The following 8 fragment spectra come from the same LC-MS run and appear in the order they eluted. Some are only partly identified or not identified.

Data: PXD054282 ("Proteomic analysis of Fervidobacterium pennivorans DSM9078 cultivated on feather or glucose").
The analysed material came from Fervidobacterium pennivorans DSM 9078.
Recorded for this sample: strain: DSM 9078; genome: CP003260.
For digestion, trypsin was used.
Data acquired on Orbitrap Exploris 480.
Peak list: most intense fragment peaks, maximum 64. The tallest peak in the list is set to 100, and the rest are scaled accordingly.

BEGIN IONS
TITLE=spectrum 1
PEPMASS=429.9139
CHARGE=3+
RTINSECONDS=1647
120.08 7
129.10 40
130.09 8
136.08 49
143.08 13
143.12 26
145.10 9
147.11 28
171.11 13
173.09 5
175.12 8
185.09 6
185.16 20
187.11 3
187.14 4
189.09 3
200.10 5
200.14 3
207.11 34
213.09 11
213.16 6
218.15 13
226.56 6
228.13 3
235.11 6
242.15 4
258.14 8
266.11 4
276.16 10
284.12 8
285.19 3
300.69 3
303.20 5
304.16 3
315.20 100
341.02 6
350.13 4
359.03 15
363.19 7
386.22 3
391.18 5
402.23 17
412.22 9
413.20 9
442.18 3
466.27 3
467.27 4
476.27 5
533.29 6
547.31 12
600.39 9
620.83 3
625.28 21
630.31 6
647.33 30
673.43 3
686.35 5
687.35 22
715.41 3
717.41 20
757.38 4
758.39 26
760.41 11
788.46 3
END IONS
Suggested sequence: TAVSTLDPTVRK
Conf.: 35%
Fragment assignments:
129.10,y1-H2O
130.09,y1-NH3
145.10,a2
147.11,y1
173.09,b2
300.69,y5 2+
600.39,y5
715.41,y6

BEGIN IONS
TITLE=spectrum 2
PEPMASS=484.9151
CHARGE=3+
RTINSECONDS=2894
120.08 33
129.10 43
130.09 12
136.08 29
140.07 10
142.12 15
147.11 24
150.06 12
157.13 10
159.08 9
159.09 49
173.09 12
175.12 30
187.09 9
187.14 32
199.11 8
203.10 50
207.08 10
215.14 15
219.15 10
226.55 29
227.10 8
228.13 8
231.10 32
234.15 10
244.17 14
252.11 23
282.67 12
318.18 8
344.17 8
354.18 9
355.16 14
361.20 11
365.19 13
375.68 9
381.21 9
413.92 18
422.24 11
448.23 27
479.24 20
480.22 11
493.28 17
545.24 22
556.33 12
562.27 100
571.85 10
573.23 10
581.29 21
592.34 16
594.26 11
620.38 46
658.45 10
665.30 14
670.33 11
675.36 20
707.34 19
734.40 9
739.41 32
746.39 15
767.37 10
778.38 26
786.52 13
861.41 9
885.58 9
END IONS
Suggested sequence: INHNIN[Deamidated]ALNSWR
Conf.: 85%
Other possibilities: INHN[Deamidated]INALNSWR 10%
These differ only in where the modification sits.
Theoretical neutral mass: 1451.7270 Da; Share of listed intensity explained: 34%
Fragment assignments (best match):
159.09,Imm-W
175.12,y1
228.13,b2
344.17,y2-NH3
354.18,b6 2+
361.20,y2
365.19,b3
448.23,y3
479.24,b4
480.22,HNIN[Deamidated] internal
545.24,y4-NH3
562.27,y4
670.33,y11 2+
675.36,y5
707.34,b6
746.39,y6
778.38,b7

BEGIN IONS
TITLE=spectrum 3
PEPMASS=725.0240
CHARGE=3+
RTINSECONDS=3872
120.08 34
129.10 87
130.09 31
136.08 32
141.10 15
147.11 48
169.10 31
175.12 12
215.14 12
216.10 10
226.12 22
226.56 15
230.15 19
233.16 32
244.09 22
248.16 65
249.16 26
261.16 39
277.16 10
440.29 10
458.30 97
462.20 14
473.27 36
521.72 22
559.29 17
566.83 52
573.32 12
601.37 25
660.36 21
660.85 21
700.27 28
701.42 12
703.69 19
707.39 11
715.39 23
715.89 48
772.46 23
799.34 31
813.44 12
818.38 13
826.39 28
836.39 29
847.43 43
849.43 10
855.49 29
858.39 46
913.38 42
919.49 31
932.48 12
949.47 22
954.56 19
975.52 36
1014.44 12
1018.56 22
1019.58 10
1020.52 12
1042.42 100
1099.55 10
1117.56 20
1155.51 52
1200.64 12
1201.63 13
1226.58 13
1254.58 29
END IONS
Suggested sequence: C[Pyro-carbamidomethyl]PSRTDVNELVM[Oxidation]AKDPLTK
Conf.: 70%
Fragment assignments:
129.10,y1-H2O
130.09,y1-NH3
147.11,y1
215.14,LT internal
216.10,NE-CO internal
230.15,y2-H2O
244.09,NE internal
248.16,y2
440.29,y4-H2O
458.30,y4
462.20,M[Oxidation]AKD internal
521.72,b9 2+
573.32,y5
700.27,b6
701.42,y6
703.69,parent-CH4SO 3+
772.46,y7
799.34,b7
855.49,y8-CH4SO
858.39,b15 2+
913.38,b8
919.49,y8
954.56,y9-CH4SO
1018.56,y9
1042.42,b9
1155.51,b10
1226.58,a11
1254.58,b11

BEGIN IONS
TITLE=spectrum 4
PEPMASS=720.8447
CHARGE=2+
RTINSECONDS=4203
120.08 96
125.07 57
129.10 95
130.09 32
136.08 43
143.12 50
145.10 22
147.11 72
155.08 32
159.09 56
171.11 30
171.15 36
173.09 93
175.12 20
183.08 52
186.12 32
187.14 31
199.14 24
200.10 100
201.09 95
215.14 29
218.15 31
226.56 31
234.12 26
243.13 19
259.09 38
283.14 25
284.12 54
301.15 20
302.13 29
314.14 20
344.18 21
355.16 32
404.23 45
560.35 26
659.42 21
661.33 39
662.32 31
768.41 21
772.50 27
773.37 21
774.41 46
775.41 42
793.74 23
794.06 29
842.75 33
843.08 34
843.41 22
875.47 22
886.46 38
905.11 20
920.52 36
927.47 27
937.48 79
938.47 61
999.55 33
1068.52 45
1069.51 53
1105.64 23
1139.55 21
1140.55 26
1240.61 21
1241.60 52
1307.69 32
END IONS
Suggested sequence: AQ[Deamidated]TAMYIEQWAK
Conf.: 85%
Theoretical neutral mass: 1439.6755 Da; Share of listed intensity explained: 39%
Fragment assignments:
129.10,y1-H2O
130.09,y1-NH3
136.08,Imm-Y
147.11,y1
159.09,Imm-W
173.09,a2
183.08,b2-H2O
201.09,b2
218.15,y2
284.12,b3-H2O
302.13,b3
355.16,b4-H2O
404.23,y3
661.33,y5
774.41,y6
937.48,y7
1068.52,y8
1139.55,y9
1240.61,y10

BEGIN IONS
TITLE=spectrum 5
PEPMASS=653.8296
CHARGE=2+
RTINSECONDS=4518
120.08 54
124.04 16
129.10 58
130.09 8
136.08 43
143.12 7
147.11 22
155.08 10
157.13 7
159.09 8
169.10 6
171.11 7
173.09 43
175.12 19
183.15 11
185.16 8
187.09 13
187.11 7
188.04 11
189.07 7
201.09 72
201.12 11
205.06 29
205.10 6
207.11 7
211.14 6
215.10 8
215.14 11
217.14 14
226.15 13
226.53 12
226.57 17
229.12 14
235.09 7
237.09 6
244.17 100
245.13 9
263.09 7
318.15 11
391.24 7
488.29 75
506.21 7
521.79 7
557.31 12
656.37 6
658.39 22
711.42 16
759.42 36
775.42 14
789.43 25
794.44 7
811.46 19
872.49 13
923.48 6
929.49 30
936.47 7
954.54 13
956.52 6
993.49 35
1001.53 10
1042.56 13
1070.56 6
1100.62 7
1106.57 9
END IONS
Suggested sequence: AEIGM[Oxidation]MGIPFPK
Conf.: 98%
Theoretical neutral mass: 1305.6461 Da; Share of listed intensity explained: 58%; Peptide ends: one end was not made by the enzyme
Fragment assignments:
120.08,Imm-F
129.10,y1-H2O
130.09,y1-NH3
143.12,IG-CO internal
147.11,y1
171.11,IG internal
173.09,a2
183.15,IP-CO internal
189.07,MG internal
201.09,b2
205.06,GM[Oxidation] internal
211.14,IP internal
226.15,y2-H2O
244.17,y2
318.15,IGM[Oxidation] internal
391.24,y3
488.29,y4
658.39,y6
789.43,y7
929.49,y9-CH4SO
936.47,y8
993.49,y9
1106.57,y10

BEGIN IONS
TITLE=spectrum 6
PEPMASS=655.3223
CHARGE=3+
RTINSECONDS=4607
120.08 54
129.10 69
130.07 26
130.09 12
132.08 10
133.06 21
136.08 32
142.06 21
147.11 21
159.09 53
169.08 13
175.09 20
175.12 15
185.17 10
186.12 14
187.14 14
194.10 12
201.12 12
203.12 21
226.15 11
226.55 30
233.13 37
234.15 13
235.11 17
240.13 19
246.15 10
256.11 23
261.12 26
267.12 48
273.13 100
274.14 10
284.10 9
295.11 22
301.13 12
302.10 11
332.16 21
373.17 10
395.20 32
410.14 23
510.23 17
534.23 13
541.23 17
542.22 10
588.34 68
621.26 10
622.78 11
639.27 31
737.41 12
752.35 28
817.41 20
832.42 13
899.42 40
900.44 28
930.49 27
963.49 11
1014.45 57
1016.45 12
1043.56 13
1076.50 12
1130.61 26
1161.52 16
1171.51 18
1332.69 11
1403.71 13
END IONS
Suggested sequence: NWPYAW[Oxidation]SLLNDPKESK
Conf.: 90%
Theoretical neutral mass: 1962.9476 Da; Share of listed intensity explained: 39%
Fragment assignments:
129.10,y1-H2O
130.09,y1-NH3
136.08,Imm-Y
147.11,y1
159.09,Imm-W
234.15,y2
246.15,y4 2+
273.13,a2
284.10,b2-NH3
301.13,b2
332.16,PYA internal
534.23,PYAW[Oxidation] internal
588.34,y5
621.26,PYAW[Oxidation]S internal
817.41,y7
832.42,y14 2+
930.49,y8
1016.45,b8-H2O
1043.56,y9
1130.61,y10
1332.69,y11
1403.71,y12

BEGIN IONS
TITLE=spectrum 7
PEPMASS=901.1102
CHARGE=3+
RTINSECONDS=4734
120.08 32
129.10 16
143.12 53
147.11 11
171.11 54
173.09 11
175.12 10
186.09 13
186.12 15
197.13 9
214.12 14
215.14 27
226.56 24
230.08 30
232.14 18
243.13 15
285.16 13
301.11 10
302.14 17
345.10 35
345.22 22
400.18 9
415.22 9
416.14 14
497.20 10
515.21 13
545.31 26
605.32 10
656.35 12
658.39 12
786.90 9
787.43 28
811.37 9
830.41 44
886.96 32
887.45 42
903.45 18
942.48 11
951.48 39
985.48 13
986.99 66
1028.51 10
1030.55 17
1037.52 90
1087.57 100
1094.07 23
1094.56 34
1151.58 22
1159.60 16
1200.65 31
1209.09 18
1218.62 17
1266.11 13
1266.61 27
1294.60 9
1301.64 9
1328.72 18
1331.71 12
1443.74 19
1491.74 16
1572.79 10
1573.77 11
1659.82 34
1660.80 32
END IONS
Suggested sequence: VANN[Deamidated]DLTAEISEDQIGKDEIAELGR
Conf.: 50%
Other possibilities: VANN[Deamidated]DLTAEISEDQLGKDEIAELGR 50%
Mass alone cannot separate the I and L versions.
Fragment assignments (best match):
143.12,a2
171.11,b2
173.09,TA internal
175.12,y1
186.09,AN internal
186.12,GK internal
197.13,LT-H2O internal
215.14,LT internal
230.08,NN[Deamidated] internal
232.14,y2
243.13,EI internal
285.16,b3
301.11,ANN[Deamidated] internal
302.14,TAE internal
345.10,NN[Deamidated]D internal
345.22,y3
400.18,b4
416.14,ANN[Deamidated]D internal
497.20,b5-H2O
515.21,b5
545.31,y5
656.35,y12-NH3 2+
658.39,y6
786.90,y14 2+
787.43,y7
830.41,y15 2+
886.96,y16 2+
887.45,y16 2+ isotope
942.48,y17-H2O 2+
951.48,y17 2+
986.99,y18 2+
1028.51,y19-H2O 2+
1030.55,y9
1037.52,y19 2+
1087.57,y10
1094.07,y20 2+
1151.58,y21 2+
1200.65,y11
1209.09,y22 2+
1266.11,y23 2+
1266.61,y23 2+ isotope
1301.64,y24 2+
1328.72,y12
1443.74,y13
1572.79,y14
1659.82,y15

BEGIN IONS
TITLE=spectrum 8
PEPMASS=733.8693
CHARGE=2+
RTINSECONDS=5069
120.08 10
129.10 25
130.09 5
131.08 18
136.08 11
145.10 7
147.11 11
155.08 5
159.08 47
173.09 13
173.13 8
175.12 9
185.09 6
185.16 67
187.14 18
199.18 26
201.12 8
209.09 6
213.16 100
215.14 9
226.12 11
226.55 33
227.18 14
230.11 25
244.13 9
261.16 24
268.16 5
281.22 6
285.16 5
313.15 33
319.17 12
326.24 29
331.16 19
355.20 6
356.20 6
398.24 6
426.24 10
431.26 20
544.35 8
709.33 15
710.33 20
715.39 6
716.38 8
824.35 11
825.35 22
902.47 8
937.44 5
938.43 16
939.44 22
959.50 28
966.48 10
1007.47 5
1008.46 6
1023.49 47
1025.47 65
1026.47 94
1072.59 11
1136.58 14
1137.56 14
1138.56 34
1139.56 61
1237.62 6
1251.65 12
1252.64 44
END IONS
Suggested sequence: SAATLGGW[Dioxidation]M[Oxidation]LGINK
Conf.: 90%
Theoretical neutral mass: 1465.7235 Da; Share of listed intensity explained: 30%
Fragment assignments:
129.10,y1-H2O
130.09,y1-NH3
131.08,a2
147.11,y1
159.08,b2
230.11,b3
244.13,y2-NH3
261.16,y2
285.16,GIN internal
313.15,b4-H2O
331.16,b4
398.24,LGIN internal
426.24,b5-H2O
431.26,y4
544.35,y5
902.47,y8-CH4SO
959.50,y9-CH4SO
966.48,y8
1023.49,y9
1136.58,y10
1237.62,y11